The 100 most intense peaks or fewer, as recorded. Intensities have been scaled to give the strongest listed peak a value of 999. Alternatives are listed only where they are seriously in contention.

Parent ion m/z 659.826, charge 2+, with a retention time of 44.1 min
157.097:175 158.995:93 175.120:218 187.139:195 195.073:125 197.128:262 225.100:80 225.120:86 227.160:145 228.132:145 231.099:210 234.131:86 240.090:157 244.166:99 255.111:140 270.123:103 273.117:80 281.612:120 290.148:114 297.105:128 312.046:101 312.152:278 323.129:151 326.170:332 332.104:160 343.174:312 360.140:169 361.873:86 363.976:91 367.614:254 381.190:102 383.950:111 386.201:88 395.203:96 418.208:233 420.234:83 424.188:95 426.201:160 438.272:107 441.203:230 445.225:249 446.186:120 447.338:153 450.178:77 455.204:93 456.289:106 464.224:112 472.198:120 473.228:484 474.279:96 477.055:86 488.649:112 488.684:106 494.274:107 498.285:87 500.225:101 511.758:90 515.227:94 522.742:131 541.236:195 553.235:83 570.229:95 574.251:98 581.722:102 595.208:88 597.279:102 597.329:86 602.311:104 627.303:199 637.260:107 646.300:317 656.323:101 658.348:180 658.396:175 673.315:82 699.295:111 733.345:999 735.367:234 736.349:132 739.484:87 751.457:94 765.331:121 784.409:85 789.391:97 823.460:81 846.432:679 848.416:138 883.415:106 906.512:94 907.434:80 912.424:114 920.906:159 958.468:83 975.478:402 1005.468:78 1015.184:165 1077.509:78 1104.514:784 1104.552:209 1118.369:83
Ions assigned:
y1 +R: 175.12
y2 +D: 290.15
y3 +Q: 418.21
y6 +SLD: 733.35
y7 +L: 846.43
y8 +E: 975.48
y9 +E: 1104.51
b4: 473.23
y2-NH3: 273.12
y4-H2O: 515.23
y8-NH3: 958.47
b2-H2O: 197.13
b3-H2O: 326.17
internal-TEE: 360.14
Sequence: LTEELSLDQDR [high]
Modified residues: none | Formula: C54H91N15O23 | Backbone bonds with an ion: 7 of 10 | Taxon: Rattus norvegicus | Observed mass: 1317.637 Da | Peptide ends: one end was not made by the enzyme

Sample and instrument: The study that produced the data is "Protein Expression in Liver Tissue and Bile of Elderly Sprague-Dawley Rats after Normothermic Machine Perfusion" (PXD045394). Derived from Rattus norvegicus. enzyme=trypsin. Spectra from impact II.